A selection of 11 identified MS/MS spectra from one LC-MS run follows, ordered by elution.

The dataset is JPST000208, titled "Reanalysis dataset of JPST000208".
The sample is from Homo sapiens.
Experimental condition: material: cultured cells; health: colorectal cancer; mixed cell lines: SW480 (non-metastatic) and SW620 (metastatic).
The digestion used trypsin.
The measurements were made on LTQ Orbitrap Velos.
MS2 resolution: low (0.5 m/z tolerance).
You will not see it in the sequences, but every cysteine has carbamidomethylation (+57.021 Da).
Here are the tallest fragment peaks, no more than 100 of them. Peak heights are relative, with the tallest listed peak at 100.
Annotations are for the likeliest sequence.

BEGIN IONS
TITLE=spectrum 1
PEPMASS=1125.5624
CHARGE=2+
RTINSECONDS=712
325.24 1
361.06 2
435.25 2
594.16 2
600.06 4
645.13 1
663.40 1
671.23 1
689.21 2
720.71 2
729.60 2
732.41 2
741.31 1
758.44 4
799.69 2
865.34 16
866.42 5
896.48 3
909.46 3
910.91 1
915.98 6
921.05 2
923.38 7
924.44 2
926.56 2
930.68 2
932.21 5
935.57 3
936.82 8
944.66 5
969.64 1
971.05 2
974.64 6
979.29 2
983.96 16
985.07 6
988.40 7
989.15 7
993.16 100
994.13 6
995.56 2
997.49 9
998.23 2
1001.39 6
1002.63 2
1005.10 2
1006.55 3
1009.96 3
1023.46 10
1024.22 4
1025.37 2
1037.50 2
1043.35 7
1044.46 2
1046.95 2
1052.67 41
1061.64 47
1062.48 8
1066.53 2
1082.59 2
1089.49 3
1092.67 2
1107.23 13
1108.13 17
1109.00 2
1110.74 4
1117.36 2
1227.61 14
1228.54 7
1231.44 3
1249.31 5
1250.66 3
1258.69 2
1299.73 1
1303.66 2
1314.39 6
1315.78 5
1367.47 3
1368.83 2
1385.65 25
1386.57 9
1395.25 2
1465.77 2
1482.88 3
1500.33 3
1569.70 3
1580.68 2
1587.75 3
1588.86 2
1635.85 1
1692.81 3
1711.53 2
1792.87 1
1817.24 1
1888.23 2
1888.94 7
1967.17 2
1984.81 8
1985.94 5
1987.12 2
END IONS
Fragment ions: y8 729.60 | y12 1001.39 | y14 +PE 1227.61 | y16 +AS 1385.65 | y18 +SD 1587.75 | y21++ +GGE 915.98 | y22++ +G 944.66 | y23 +P 1984.81 | y23++ 993.16 | y24++ +H 1061.64 | b9 865.34 | b11 +AS 1023.46 | b13 +PE 1249.31 | b20 1692.81 | y18-H2O 1569.70 | y23-H2O++ 983.96 | b11-NH3 1006.55 | b13-H2O 1231.44 | a11 995.56 | b24++ or y24-H2O++ 1052.67 | b9 isotope 866.42 | y14 isotope 1228.54 | y16 isotope 1386.57 | y18 isotope 1588.86 | y23 isotope 1985.94
Suggested sequence: KHPGGGESDASPEAGSGGGGVALKK
How sure: very high, 99%
Mods: none
Intensity explained: 58%

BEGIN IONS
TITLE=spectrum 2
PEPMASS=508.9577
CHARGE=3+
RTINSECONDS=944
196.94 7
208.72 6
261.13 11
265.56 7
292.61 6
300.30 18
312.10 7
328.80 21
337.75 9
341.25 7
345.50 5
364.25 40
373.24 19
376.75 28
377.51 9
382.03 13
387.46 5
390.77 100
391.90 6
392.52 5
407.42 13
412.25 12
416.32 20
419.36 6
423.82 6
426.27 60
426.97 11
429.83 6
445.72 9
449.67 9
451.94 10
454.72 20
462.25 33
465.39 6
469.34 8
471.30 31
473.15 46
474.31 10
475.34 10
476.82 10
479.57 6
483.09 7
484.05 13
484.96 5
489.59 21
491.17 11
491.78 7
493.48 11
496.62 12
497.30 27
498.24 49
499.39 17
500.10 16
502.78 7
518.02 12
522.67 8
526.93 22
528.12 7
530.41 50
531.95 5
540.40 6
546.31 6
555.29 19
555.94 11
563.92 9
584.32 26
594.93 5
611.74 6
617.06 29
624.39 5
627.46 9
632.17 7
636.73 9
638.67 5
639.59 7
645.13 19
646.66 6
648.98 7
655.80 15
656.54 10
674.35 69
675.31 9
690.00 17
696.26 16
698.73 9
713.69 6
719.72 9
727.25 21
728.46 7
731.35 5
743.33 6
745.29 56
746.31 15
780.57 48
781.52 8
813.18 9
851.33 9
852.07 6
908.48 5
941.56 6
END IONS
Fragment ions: y4 416.32 | y5 +G 473.15 | y6 +G 530.41 | y8 +GS 674.35 | y8++ 337.75 | y9 +A 745.29 | y9++ 373.24 | y11 +PV 941.56 | y11++ 471.30 | b4 469.34 | b5 +D 584.32 | b7 +PV 780.57 | b7++ 390.77 | b8++ +A 426.27 | b9 +G 908.48 | b9++ 454.72 | b10++ +S 498.24 | b11++ +G 526.93 | b12++ +G 555.29 | y5 isotope 474.31 | y8 isotope 675.31 | y9 isotope 746.31 | b7 isotope 781.52
Suggested sequence: KKLVDPVAGSGGPGSR
How sure: very high, 99%
Mods: none
Intensity explained: 46%

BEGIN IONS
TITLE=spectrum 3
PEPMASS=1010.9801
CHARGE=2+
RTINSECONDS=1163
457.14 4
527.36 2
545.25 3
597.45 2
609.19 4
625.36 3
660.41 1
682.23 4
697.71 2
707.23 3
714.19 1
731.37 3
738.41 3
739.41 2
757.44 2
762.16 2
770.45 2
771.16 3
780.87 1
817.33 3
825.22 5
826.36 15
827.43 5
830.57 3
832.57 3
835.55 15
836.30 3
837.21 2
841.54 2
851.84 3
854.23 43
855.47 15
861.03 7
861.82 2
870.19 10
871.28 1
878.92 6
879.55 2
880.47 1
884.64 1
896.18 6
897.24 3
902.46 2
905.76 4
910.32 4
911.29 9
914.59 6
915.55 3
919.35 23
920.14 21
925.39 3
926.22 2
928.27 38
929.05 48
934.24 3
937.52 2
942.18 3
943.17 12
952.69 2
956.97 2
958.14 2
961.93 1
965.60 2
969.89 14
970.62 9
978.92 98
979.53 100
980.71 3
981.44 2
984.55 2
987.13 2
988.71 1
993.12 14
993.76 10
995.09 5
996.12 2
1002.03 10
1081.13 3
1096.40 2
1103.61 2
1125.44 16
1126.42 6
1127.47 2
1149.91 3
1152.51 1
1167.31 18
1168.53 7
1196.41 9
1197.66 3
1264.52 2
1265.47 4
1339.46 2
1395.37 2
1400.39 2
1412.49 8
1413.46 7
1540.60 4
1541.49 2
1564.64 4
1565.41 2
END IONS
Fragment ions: y5 609.19 | y7 +SE 825.22 | y8 +A 896.18 | y11 +ATV 1167.31 | y16 1564.64 | b3 +HYR 457.14 | b6 +GPA 682.23 | b8 +GD 854.23 | b9 +A 925.39 | b11 +TV 1125.44 | b12 +A 1196.41 | b14 +SE 1412.49 | b15 +K 1540.60 | b16++ +E 835.55 | b18++ +SV 928.27 | y12-H2O 1264.52 | b8-H2O 836.30 | b18-H2O++ 919.35 | a8 or b16-H2O++ 826.36 | prec-H2O++ 1002.03 | y8 isotope 897.24 | b9 isotope 926.22 | b11 isotope 1126.42 | b14 isotope 1413.46 | b15 isotope 1541.49
Suggested sequence: HYRGPAGDATVASEKESVM(+15.99)
How sure: very high, 99%
Mods: oxidation on M19
Intensity explained: 33%

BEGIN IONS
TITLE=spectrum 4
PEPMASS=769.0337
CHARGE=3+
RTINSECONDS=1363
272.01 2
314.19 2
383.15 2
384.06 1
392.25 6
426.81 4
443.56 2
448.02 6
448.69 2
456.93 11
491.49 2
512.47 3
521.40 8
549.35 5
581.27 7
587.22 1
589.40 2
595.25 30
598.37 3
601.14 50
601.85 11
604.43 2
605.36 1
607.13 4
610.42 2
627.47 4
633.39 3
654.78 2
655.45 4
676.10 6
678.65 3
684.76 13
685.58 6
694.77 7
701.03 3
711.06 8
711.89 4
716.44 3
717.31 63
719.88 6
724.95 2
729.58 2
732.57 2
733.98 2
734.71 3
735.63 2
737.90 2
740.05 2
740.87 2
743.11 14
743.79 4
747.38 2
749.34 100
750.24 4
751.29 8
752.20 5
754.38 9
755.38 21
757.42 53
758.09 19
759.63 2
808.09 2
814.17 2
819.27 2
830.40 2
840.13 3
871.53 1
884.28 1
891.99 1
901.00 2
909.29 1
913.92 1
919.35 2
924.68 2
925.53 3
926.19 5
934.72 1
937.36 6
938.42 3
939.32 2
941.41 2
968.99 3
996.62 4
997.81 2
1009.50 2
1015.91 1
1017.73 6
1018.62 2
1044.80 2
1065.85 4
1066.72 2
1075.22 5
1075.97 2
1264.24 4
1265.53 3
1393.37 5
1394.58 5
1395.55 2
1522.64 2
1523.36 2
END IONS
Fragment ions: y5++ 314.19 | y6++ +R 392.25 | y8++ +EE 521.40 | y11++ +PTE 684.76 | y12++ +E 749.34 | y14+++ +FR 601.14 | b8 937.36 | b13 1522.64 | b14++ +R 840.13 | b17++ +AQR 1017.73 | b18+++ +P 711.06 | y14-H2O+++ 595.25 | y7++ or y11+++ 456.93 | b8 isotope 938.42
Suggested sequence: GSNMDFREPTEEERAQRPR
How sure: very high, 99%
Mods: none
Intensity explained: 37%

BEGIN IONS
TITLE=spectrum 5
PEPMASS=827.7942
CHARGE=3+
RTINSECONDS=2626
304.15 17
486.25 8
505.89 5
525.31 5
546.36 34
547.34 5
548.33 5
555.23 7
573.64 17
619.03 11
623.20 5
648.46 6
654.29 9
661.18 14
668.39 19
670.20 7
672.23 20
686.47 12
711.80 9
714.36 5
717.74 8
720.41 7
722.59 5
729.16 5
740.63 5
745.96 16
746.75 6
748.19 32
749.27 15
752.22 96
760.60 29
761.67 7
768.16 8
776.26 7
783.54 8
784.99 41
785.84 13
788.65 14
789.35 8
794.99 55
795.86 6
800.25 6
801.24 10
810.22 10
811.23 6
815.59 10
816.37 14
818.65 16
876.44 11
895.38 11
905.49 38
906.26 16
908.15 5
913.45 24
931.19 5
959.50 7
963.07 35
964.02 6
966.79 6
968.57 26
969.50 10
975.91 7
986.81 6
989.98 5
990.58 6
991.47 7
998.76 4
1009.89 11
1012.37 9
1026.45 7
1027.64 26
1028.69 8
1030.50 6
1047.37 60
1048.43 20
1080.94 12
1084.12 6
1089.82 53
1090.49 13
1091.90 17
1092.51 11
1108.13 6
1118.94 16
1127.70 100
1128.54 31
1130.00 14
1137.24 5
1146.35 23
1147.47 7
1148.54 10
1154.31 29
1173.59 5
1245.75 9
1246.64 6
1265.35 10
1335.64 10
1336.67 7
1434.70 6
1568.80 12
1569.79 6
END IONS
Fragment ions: y2 +ER 304.15 | y4 +LE 546.36 | y5 +D 661.18 | y6 +S 748.19 | y7 +K 876.44 | y8 +N 990.58 | y9 +G 1047.37 | y10 +V 1146.35 | y10++ 573.64 | y11 +V 1245.75 | y11++ 623.20 | y14 +PLL 1568.80 | y14++ 784.99 | y16++ +KI 905.49 | y17++ +D 963.07 | y18++ +E 1027.64 | y19++ +E 1091.90 | y20++ +A 1127.70 | y20+++ 752.22 | b6 672.23 | b7 +K 800.25 | b8 +I 913.45 | b9++ +P 505.89 | b11++ +LL 619.03 | b12 +V 1335.64 | b12++ 668.39 | b13 +V 1434.70 | b13++ 717.74 | b18++ 968.57 | b20++ +LE 1089.82 | b21++ +E 1154.31 | b6-H2O 654.29 | b8-H2O 895.38 | y4 isotope 547.34 | y6 isotope 749.27 | y9 isotope 1048.43 | y10 isotope 1147.47 | y11 isotope 1246.64 | b12 isotope 1336.67 | y14 isotope 1569.79
Suggested sequence: VKAEEDKIPLLVVGNKSDLEER
How sure: very high, 99%
Mods: none
Intensity explained: 60%

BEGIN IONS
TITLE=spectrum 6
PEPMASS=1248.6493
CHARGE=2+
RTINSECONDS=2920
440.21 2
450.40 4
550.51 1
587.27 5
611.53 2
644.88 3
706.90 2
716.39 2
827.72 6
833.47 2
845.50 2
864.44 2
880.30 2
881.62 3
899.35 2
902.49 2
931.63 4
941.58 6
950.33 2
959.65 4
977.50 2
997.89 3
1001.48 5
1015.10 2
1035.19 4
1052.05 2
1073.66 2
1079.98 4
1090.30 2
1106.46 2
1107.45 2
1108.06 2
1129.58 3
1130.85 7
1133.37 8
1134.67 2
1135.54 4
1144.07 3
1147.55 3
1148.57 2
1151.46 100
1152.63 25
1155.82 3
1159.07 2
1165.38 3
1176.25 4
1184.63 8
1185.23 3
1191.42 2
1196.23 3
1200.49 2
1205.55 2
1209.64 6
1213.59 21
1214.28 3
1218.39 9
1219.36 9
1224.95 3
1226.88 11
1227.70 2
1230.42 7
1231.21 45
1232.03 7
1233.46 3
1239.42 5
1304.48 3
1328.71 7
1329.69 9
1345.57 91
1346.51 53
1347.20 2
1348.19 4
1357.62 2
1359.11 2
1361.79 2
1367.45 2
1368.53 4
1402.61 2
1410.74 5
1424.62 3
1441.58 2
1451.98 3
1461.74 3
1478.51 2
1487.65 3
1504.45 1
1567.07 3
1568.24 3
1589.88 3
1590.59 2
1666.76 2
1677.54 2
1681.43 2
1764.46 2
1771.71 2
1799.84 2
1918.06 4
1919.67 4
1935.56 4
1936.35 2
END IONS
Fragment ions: y10 1151.46 | y20++ 1184.63 | b8 1001.48 | b9 +Q 1129.58 | b10 +T 1230.42 | b11 +D 1345.57 | b12 +G 1402.61 | y10-H2O 1133.37 | b10-NH3 1213.59 | b11-NH3 1328.71 | y10 isotope 1152.63 | b11 isotope 1346.51
Suggested sequence: KRFEQQLAQTDGTLSTLEFQR
How sure: very high, 99%
Mods: none
Intensity explained: 51%

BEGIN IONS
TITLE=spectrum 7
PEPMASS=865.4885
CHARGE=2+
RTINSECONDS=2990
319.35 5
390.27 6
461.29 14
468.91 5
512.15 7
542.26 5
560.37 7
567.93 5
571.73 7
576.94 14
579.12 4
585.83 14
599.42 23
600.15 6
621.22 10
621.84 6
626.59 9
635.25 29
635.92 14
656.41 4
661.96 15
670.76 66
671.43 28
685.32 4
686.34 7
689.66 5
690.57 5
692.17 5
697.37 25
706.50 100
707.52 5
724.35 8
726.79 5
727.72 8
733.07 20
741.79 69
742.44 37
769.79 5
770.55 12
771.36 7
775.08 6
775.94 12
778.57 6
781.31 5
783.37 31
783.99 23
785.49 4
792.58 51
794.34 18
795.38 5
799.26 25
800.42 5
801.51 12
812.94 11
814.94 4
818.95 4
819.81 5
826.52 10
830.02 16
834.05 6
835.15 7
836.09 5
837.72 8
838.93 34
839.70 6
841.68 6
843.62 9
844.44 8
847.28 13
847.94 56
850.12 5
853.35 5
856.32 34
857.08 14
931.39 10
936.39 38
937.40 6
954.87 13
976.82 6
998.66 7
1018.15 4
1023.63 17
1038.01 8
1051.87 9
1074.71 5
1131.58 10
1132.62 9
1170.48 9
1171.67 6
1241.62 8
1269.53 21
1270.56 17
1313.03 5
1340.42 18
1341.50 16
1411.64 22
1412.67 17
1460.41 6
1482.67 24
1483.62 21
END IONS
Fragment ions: y5 461.29 | y8 +SFV 794.34 | y9 +H 931.39 | y11 +SL 1131.58 | b6 686.34 | b7 +L 799.26 | b8 +H 936.39 | b10 +SF 1170.48 | b10++ 585.83 | b11 +V 1269.53 | b11++ 635.25 | b12++ +A 670.76 | b13 +A 1411.64 | b13++ 706.50 | b14 +A 1482.67 | b14++ 741.79 | b15++ +T 792.58 | y6-H2O 542.26 | b7-H2O 781.31 | a11 1241.62 | prec-H2O++ 856.32 | y8 isotope 795.38 | b7 isotope 800.42 | b8 isotope 937.40 | b10 isotope 1171.67 | b11 isotope 1270.56 | b13 isotope 1412.67 | b14 isotope 1483.62
Suggested sequence: LRSLESLHSFVAAATK
How sure: very high, 99%
Mods: none
Intensity explained: 46%

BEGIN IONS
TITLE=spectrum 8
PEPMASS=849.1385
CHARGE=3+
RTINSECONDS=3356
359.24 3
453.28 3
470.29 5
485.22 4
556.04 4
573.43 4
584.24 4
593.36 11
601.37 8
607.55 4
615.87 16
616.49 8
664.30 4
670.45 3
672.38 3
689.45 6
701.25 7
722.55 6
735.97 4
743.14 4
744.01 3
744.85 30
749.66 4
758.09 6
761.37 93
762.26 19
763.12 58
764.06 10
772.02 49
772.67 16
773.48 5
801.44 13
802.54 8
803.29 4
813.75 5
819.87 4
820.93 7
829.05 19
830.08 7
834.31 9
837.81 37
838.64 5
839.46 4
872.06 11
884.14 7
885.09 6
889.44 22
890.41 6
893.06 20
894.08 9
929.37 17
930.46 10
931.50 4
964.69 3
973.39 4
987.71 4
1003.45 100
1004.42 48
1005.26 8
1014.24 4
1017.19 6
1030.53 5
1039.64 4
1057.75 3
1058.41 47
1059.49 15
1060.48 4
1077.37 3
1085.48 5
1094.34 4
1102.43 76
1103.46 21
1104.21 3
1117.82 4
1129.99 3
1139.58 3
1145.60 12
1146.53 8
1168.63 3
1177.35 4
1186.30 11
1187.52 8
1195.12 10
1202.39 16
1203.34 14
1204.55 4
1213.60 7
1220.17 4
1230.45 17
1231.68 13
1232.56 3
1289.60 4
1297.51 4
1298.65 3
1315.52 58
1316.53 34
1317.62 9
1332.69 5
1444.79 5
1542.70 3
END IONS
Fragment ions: y3 +AIR 359.24 | y6 +ASF 664.30 | y7 +P 761.37 | y8 +Q 889.44 | y9 +N 1003.45 | y10 +V 1102.43 | y11 +K 1230.45 | y11++ 615.87 | y12++ +L 672.38 | y14++ +SG 744.85 | y22++ 1195.12 | b4 470.29 | b7 +MSL 801.44 | b9 +QE 1058.41 | b10 +S 1145.60 | b11 +G 1202.39 | b12 +L 1315.52 | b14 +KV 1542.70 | b14++ 772.02 | b15++ +N 829.05 | b16++ +Q 893.06 | y5 or b11-NH3++ 593.36 | b8 or y17++ 929.37 | b22++ or y22-H2O++ 1186.30 | y7 isotope 762.26 | b7 isotope 802.54 | y8 isotope 890.41 | y9 isotope 1004.42 | b9 isotope 1059.49 | y10 isotope 1103.46 | b10 isotope 1146.53 | b11 isotope 1203.34 | b12 isotope 1316.53
Suggested sequence: RLTVMSLQESGLKVNQPASFAIR
How sure: very high, 99%
Mods: none
Intensity explained: 65%

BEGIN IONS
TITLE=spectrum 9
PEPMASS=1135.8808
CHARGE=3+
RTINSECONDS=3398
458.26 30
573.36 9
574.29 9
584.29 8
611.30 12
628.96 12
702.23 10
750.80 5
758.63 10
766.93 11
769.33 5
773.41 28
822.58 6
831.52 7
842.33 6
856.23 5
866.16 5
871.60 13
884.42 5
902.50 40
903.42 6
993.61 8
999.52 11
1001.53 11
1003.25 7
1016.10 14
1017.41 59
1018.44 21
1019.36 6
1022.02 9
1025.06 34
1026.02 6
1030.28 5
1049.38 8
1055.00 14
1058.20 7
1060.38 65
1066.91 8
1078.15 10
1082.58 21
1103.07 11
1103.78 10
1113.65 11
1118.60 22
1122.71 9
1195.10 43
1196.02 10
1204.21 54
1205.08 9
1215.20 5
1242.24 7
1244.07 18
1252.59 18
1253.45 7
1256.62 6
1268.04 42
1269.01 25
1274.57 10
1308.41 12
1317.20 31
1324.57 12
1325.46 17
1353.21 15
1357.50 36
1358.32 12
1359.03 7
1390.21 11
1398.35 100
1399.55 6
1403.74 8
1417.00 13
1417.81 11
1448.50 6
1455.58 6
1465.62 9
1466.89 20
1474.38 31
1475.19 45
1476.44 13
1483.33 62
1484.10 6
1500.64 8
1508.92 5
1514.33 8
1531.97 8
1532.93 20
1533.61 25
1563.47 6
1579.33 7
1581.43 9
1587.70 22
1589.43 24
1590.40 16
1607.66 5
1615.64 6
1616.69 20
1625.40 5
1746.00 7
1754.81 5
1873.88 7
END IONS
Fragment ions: y4 458.26 | y5 +D 573.36 | y6 +E 702.23 | y7 +A 773.41 | y8 +E 902.50 | y9 +D 1017.41 | y11 +EK 1274.57 | y12 +E 1403.74 | y13++ +E 766.93 | y14++ +E 831.52 | y17++ +EEE 1025.06 | y18++ +D 1082.58 | y20++ +NE 1204.21 | y21++ +K 1268.04 | y22++ +L 1324.57 | y23++ +F 1398.35 | y25++ +GI 1483.33 | y27+++ +NV 1060.38 | y28+++ +K 1103.07 | b6 611.30 | b7 +F 758.63 | b8 +L 871.60 | b9 +K 999.52 | b10 +N 1113.65 | b12 +ED 1357.50 | b14 +EE 1615.64 | b16 +EE 1873.88 | b20++ 1195.10 | b21++ +D 1252.59 | b22++ +E 1317.20 | b24++ +AE 1417.00 | b27++ +DLL 1587.70 | b28++ +G 1616.69 | b28+++ 1078.15 | y8-H2O 884.42 | y11-H2O 1256.62 | b25-H2O++ 1465.62 | b25++ or y25-H2O++ 1474.38 | y26++ or y13 1532.93 | y8 isotope 903.42 | y9 isotope 1018.44 | b12 isotope 1358.32
Suggested sequence: VKNVGIFLKNEDEEEEEEEKDEAEDLLGR
How sure: very high, 99%
Mods: none
Intensity explained: 62%

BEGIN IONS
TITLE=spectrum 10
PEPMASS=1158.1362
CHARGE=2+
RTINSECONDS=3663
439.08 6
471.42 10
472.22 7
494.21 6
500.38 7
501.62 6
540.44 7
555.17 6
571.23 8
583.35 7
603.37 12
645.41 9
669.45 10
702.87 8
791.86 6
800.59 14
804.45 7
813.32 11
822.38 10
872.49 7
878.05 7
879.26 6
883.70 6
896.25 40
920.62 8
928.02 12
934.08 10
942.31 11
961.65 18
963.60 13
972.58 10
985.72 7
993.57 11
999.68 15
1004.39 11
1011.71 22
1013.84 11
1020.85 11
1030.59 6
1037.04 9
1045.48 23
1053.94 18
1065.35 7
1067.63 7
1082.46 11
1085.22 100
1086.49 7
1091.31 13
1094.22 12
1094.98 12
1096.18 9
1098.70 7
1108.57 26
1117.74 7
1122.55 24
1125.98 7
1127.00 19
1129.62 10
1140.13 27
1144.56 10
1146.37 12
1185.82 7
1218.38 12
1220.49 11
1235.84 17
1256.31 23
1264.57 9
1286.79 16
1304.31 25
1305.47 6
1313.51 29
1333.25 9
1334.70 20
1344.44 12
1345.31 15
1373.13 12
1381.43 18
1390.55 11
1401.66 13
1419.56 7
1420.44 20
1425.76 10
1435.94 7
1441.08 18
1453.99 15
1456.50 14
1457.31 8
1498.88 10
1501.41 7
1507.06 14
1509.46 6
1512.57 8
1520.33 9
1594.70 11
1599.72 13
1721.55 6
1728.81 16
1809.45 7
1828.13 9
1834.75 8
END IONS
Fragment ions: y6 804.45 | y11 1419.56 | b5 540.44 | b6 +E 669.45 | b8 +KV 896.25 | b18++ 1085.22 | y11-H2O 1401.66 | b9-H2O 993.57
Suggested sequence: ILVDVEKVDWDKAWEITKK
How sure: very high, 98%
Mods: none
Intensity explained: 15%

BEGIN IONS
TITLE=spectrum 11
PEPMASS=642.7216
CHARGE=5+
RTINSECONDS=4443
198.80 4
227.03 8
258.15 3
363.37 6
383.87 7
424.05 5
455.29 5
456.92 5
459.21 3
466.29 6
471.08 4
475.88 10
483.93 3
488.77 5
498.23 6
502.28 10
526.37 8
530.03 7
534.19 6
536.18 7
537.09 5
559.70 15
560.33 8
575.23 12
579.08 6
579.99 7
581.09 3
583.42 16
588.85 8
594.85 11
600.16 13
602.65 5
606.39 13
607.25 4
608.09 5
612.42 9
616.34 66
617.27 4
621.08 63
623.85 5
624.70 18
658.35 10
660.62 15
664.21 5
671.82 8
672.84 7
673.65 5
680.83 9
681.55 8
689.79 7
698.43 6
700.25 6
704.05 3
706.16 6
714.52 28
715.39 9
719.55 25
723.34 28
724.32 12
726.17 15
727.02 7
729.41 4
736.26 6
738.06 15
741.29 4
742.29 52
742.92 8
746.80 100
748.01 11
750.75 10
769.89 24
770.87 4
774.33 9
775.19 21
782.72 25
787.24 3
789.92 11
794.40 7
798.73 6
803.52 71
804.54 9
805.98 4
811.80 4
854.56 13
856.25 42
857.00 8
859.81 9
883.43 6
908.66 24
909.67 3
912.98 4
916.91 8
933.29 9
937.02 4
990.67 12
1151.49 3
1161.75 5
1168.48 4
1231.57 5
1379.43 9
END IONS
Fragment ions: y8++ 502.28 | y9++ +D 559.70 | y10 +L 1231.57 | y10++ 616.34 | y12++ +TL 723.34 | y13++ +C 803.52 | y14++ +L 859.81 | b2 +IL 227.03 | b5 +EDE 600.16 | b13++ 746.80 | b16++ +LCT 933.29 | b17+++ +L 660.62 | y15++ or b23+++ 908.66
Suggested sequence: ILEDEPHSKDETPLCTLLDWQDSLAKR
How sure: high, 90%
Mods: only the fixed ones
Intensity explained: 31%